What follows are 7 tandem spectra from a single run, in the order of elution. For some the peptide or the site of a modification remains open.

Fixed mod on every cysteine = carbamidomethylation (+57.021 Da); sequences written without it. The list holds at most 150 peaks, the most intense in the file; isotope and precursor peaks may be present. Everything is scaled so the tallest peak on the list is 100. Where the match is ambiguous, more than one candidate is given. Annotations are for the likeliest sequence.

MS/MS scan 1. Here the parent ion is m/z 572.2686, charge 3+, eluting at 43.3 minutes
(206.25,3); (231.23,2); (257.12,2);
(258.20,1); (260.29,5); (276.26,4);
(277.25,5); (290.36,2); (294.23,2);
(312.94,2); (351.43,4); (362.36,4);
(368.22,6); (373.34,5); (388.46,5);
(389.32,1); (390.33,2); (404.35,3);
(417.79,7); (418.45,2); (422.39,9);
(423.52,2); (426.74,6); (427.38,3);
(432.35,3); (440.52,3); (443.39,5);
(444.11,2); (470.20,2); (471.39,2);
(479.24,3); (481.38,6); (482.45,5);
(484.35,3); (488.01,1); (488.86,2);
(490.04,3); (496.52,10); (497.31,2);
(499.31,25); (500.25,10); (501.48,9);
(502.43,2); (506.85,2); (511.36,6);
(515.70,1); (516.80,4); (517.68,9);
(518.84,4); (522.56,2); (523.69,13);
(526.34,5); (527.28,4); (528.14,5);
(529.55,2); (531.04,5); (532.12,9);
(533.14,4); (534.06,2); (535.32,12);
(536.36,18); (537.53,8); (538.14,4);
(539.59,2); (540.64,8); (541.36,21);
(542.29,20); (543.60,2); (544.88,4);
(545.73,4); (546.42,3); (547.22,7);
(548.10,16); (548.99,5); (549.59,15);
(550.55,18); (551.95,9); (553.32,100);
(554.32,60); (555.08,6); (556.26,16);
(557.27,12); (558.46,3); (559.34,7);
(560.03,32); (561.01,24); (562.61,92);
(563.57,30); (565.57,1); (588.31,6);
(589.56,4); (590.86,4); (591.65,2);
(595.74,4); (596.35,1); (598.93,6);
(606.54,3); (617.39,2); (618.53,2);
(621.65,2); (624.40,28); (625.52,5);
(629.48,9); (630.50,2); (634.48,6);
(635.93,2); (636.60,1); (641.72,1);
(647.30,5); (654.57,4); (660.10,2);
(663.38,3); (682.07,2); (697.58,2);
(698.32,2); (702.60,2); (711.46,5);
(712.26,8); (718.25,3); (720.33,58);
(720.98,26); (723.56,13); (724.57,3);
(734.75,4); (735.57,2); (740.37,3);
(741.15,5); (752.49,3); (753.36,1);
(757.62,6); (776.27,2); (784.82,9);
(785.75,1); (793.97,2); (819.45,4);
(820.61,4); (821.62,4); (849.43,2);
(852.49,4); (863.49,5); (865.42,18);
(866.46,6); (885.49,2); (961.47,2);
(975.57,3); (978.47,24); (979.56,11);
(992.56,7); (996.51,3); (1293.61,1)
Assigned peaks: 294.23 y2, 422.39 y3, 624.40 y5, 723.56 y6, 852.49 y7, 541.36 y9++, 720.33 y12++, 390.33 b3, 863.49 b7, 496.52 b8++, 523.69 b13+++ or y13+++, 784.82 b13++ or y13++, 423.52 y3 13C, 625.52 y5 13C, 724.57 y6 13C
Putative peptide: FKNEDNDEVSDKFK
Certainty: almost certain, 99%
Next best: nothing close
Mods: none
Precursor mass error: -0.4 ppm
Matched intensity: 16%
Residues whose order the peaks leave open: F1-K2, E4-D5, N6-D7, S10-D11, F13-K14

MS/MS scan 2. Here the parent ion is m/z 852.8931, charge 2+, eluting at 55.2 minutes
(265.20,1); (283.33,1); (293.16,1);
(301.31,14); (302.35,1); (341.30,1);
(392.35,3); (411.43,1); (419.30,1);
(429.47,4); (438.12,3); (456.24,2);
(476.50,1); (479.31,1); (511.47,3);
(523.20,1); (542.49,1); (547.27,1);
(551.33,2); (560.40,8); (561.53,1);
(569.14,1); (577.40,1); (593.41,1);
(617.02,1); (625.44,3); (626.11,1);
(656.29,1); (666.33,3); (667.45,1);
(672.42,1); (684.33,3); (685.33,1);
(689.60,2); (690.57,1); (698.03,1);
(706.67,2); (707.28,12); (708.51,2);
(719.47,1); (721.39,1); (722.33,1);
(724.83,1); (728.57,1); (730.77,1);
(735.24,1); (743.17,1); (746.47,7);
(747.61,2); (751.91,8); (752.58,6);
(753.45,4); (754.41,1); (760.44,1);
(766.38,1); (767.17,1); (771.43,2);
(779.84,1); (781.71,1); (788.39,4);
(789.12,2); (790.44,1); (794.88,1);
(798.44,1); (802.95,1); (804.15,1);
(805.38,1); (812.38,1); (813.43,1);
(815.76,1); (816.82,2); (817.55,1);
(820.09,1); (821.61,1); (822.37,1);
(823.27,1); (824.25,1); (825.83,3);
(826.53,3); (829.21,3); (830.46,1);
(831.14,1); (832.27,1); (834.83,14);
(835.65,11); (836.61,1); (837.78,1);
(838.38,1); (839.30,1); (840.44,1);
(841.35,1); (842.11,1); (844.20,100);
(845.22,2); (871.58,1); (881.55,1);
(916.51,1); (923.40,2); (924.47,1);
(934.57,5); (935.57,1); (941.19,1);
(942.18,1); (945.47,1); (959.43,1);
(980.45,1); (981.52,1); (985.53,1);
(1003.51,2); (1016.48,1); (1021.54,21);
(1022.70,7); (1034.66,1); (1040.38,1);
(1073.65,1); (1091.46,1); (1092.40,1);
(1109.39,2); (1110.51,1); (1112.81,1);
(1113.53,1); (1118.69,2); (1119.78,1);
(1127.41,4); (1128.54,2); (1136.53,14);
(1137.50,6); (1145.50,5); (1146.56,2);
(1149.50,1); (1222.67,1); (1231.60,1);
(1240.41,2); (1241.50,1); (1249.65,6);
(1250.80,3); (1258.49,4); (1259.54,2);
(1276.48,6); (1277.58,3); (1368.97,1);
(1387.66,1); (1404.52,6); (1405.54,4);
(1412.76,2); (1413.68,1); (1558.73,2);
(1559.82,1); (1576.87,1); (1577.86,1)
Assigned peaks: 301.31 y3, 429.47 y4, 560.40 y5, 689.60 y6, 746.47 y7, 934.57 y9, 1021.54 y10, 511.47 y10++, 1136.53 y11, 1249.65 y12, 625.44 y12++, 707.28 y13++, 788.39 y14++, 456.24 b3, 684.33 b5, 1145.50 b10, 1276.48 b11, 1404.52 b12, 1118.69 y11-H2O, 438.12 b3-H2O, 551.33 b4-H2O, 666.33 b5-H2O, 1127.41 b10-H2O, 1258.49 b11-H2O, 844.20 parent-H2O++, 561.53 y5 13C, 667.45 b5-H2O 13C, 685.33 b5 13C, 690.57 y6 13C, 747.61 y7 13C, 935.57 y9 13C, 1022.70 y10 13C, 1119.78 y11-H2O 13C, 1128.54 b10-H2O 13C, 1137.50 y11 13C, 1146.56 b10 13C, 1250.80 y12 13C, 1259.54 b11-H2O 13C, 1277.58 b11 13C, 1405.54 b12 13C
Putative peptide: EYYLDSSTGEMKPGK
Certainty: almost certain, 99%
Next best: nothing close
Mods: none
Precursor mass error: +0.2 ppm
Matched intensity: 65%
Residues whose order the peaks leave open: S7-T8, P13-K15

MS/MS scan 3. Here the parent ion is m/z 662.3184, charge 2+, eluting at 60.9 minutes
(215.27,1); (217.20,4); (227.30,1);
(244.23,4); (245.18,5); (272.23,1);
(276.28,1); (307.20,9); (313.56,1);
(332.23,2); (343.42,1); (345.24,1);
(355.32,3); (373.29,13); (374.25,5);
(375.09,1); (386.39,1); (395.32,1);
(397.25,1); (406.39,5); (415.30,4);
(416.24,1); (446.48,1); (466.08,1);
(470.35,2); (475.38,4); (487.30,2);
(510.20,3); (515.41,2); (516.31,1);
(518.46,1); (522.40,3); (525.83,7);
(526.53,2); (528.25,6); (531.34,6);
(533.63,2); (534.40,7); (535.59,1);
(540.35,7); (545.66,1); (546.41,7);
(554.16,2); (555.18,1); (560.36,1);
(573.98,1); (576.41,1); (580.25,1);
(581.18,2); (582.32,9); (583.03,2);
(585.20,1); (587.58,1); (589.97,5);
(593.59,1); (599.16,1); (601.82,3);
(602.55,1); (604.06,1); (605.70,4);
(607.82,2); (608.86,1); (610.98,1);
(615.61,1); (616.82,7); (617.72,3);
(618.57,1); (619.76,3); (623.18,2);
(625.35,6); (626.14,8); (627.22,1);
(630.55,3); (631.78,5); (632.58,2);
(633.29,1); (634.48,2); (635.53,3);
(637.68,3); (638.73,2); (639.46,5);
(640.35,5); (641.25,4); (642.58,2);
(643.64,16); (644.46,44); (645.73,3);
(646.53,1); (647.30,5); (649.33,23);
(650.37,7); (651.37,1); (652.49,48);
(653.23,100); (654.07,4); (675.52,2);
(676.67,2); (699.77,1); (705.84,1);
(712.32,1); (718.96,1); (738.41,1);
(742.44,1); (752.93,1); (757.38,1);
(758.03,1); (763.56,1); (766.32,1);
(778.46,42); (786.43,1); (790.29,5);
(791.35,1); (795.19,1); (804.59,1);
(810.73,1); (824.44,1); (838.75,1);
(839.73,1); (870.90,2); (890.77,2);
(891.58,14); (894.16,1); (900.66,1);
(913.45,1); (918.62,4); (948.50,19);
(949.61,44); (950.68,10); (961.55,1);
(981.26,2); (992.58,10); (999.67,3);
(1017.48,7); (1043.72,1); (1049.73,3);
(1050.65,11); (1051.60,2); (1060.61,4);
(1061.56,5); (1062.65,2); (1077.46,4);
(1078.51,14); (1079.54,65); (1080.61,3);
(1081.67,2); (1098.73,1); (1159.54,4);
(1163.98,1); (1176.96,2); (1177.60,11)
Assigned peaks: 307.20 y2, 406.39 y3, 534.40 y4, 649.33 y5, 778.46 y6, 891.58 y7, 992.58 y8, 1079.54 y9, 540.35 y9++, 245.18 b2, 332.23 b3, 546.41 b5, 918.62 b8, 1017.48 b9, 1177.60 b10, 1061.56 y9-H2O, 415.30 b4-H2O, 1159.54 b10-H2O, 217.20 a2, 653.23 parent-H2O++, 416.24 b4-H2O 13C, 535.59 y4 13C, 650.37 y5 13C, 1062.65 y9-H2O 13C, 1080.61 y9 13C
Putative peptide: LMSTLEDQVCK
Certainty: almost certain, 99%
Next best: nothing close
Mods: only the fixed ones
Precursor mass error: +0.9 ppm
Matched intensity: 43%
Residues whose order the peaks leave open: L1-M2

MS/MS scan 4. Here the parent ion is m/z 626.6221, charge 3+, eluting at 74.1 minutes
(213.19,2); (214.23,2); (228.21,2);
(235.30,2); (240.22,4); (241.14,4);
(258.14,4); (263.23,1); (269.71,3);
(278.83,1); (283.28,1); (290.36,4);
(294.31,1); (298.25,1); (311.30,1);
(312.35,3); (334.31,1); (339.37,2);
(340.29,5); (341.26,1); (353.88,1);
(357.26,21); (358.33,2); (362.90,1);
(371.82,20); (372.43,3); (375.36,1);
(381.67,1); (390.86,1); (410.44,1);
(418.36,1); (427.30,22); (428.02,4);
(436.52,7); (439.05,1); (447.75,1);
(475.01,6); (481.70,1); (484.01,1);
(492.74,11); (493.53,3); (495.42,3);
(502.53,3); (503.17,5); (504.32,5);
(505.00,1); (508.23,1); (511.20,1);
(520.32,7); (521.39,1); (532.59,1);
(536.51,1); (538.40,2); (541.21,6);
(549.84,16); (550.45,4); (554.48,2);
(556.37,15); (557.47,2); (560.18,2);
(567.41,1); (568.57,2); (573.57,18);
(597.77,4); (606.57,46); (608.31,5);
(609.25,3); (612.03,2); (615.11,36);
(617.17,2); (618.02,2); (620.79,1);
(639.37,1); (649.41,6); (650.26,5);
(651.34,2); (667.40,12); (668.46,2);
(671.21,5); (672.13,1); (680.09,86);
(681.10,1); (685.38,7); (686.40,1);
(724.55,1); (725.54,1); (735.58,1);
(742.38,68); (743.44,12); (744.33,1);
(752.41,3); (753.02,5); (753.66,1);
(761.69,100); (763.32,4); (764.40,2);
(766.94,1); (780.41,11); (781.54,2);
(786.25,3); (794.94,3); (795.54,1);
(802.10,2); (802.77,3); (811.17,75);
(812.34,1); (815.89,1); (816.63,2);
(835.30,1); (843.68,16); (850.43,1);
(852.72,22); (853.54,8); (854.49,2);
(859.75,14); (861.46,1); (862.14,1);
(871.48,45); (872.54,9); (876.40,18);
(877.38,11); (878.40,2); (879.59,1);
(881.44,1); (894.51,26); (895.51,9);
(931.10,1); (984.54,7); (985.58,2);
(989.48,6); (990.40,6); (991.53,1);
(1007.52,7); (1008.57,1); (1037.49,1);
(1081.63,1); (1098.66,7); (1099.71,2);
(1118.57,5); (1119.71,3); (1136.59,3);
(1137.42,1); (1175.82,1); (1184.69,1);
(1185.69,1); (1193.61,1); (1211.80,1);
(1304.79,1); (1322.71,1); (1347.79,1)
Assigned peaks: 290.36 y2, 427.30 y3, 556.37 y4, 685.38 y5, 742.38 y6, 371.82 y6++, 871.48 y7, 984.54 y8, 492.74 y8++, 1098.66 y9, 549.84 y9++, 606.57 y10++, 680.09 y11++, 761.69 y12++, 811.17 y13++, 859.75 y14++, 573.57 y14+++, 258.14 b2, 357.26 b3, 520.32 b4, 667.40 b5, 780.41 b6, 894.51 b7, 1007.52 b8, 1136.59 b9, 794.94 b13++, 852.72 b14++, 240.22 b2-H2O, 649.41 b5-H2O, 876.40 b7-H2O, 1118.57 b9-H2O, 843.68 b14-H2O++, 358.33 b3 13C, 521.39 b4 13C, 557.47 y4 13C, 668.46 b5 13C, 686.40 y5 13C, 743.44 y6 13C, 781.54 b6 13C, 872.54 y7 13C, 877.38 b7-H2O 13C, 895.51 b7 13C, 985.58 y8 13C, 1008.57 b8 13C, 1099.71 y9 13C, 1119.71 b9-H2O 13C, 1137.42 b9 13C
Putative peptide: CPVYFINIEGEEHDR
Certainty: almost certain, 99%
Next best: nothing close
Mods: only the fixed ones
Precursor mass error: +1.6 ppm
Matched intensity: 76%
Residues whose order the peaks leave open: none

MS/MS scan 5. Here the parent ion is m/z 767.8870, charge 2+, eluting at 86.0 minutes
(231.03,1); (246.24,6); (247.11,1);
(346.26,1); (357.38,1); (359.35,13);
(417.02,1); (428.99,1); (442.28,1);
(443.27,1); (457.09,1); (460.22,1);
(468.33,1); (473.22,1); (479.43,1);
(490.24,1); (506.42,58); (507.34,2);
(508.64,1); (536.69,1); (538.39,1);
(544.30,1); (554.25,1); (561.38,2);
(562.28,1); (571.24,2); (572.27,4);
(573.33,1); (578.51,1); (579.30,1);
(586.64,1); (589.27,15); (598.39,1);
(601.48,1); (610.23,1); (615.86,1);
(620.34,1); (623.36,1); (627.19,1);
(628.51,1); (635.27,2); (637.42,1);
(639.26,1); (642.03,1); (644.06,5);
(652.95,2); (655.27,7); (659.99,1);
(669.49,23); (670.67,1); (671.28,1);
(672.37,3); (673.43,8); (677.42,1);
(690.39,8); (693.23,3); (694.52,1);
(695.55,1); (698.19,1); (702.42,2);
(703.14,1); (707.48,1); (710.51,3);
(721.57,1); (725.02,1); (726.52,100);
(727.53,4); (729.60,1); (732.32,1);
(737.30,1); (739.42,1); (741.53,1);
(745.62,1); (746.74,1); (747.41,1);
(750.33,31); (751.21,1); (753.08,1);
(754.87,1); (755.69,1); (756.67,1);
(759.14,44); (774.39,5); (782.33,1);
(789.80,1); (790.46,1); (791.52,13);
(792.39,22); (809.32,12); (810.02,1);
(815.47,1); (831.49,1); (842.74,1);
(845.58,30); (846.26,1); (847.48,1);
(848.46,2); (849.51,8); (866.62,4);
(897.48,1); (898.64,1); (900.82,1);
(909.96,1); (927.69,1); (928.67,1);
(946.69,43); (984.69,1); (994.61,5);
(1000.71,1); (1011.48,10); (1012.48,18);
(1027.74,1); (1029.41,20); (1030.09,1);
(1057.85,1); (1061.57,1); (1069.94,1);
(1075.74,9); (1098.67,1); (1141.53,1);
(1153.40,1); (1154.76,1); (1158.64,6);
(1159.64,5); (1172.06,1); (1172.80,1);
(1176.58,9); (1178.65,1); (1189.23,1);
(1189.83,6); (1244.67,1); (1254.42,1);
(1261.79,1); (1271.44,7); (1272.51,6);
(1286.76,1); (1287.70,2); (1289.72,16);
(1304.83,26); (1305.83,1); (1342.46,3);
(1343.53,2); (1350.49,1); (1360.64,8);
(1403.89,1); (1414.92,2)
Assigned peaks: -
Putative peptide: unidentified

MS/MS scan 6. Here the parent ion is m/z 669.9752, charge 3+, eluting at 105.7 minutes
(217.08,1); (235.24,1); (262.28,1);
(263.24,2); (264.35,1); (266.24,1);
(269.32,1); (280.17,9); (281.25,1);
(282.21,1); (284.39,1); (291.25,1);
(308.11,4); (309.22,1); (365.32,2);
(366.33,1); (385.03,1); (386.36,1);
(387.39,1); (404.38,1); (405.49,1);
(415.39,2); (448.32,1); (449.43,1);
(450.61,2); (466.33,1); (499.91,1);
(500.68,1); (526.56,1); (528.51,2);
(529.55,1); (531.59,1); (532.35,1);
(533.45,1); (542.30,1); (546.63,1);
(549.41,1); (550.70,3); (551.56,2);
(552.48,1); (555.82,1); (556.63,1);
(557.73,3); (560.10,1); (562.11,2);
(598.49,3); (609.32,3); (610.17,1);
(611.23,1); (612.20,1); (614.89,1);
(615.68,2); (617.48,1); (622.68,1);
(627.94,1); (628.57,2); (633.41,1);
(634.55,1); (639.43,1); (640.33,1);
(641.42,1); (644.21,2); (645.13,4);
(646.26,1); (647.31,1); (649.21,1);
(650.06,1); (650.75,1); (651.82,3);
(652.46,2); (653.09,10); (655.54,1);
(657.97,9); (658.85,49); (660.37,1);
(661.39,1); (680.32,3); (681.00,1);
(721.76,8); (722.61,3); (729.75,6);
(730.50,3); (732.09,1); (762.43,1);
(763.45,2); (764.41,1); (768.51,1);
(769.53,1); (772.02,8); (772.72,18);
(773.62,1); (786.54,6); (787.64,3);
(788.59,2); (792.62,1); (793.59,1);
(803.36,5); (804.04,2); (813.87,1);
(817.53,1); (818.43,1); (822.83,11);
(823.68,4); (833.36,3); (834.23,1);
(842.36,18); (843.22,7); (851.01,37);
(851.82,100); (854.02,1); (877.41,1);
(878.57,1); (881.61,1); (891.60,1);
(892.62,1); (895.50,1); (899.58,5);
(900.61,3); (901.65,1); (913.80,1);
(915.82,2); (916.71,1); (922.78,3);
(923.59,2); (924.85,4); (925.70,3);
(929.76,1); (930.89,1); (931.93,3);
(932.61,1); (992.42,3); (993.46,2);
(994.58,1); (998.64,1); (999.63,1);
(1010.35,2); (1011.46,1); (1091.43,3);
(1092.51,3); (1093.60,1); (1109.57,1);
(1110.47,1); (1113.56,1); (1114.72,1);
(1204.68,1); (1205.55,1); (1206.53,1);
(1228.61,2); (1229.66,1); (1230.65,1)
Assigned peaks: 786.54 y6, 899.58 y7, 721.76 y12++, 772.02 y13++, 822.83 y14++, 851.01 y15++, 924.85 y16++, 308.11 b2, 365.32 b3, 992.42 b9-H2O, 280.17 a2, 842.36 y15-H2O++ or y15-NH3++, 366.33 b3 13C, 787.64 y6 13C, 900.61 y7 13C, 993.46 b9-H2O 13C
Putative peptide: CFGTTNVDDVIEEIMHK
Certainty: almost certain, 99%
Next best: nothing close
Mods: only the fixed ones
Precursor mass error: -2.0 ppm
Matched intensity: 25%
Residues whose order the peaks leave open: N6-V10, E12-K17

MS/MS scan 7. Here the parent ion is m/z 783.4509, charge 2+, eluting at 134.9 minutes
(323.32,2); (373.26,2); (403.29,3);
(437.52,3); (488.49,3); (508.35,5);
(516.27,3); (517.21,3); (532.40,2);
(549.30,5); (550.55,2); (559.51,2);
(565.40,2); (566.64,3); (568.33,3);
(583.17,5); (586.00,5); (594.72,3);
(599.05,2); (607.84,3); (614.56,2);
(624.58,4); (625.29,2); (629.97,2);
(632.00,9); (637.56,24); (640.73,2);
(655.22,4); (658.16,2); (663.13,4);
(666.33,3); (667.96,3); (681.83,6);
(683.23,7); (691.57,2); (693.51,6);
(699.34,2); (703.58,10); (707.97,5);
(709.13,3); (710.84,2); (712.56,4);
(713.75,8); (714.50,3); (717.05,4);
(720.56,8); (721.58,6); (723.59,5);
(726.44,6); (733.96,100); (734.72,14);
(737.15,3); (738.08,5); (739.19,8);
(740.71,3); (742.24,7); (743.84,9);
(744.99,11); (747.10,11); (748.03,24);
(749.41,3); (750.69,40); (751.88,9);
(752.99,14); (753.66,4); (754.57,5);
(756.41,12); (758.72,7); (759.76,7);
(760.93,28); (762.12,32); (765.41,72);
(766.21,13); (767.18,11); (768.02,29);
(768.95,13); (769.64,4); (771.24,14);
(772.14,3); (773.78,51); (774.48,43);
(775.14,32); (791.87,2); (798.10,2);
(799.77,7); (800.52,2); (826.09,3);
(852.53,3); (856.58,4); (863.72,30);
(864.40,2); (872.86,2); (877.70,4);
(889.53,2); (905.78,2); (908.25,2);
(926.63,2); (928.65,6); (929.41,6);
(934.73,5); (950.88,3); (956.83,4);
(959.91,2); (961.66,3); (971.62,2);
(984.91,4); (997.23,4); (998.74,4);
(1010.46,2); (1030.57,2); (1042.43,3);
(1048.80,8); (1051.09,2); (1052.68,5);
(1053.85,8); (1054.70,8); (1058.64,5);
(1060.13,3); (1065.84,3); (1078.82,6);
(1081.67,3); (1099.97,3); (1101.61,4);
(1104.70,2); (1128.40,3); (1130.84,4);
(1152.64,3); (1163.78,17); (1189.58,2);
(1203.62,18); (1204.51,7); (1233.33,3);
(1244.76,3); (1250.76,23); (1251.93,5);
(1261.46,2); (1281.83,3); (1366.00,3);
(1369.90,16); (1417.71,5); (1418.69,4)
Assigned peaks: 488.49 y4, 703.58 y6, 637.56 b6, 750.69 b7, 863.72 b8, 1078.82 b10, 774.48 parent-H2O++, 751.88 b7 13C
Putative peptide: MSGLFTIISKDLLK
Certainty: more likely than not, 80%
Next best: nothing close

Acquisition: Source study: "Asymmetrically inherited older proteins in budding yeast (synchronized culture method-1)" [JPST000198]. Sample source (organism): Saccharomyces cerevisiae. The study looks for older proteins that are asymmetrically kept by budding yeast mother cells during division. Cells were synchronized in G1 with alpha-factor mating pheromone, then grown through one cycle while newly made proteins were labelled with a stable isotope amino acid. Mother and daughter cells were then separated and analysed in three datasets, each split into fractions. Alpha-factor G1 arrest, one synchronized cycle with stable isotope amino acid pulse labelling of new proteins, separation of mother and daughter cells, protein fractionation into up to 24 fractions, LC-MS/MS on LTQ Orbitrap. The protease here was trypsin. MS instrument: LTQ Orbitrap. Expect fragment mass errors of up to 0.5 m/z.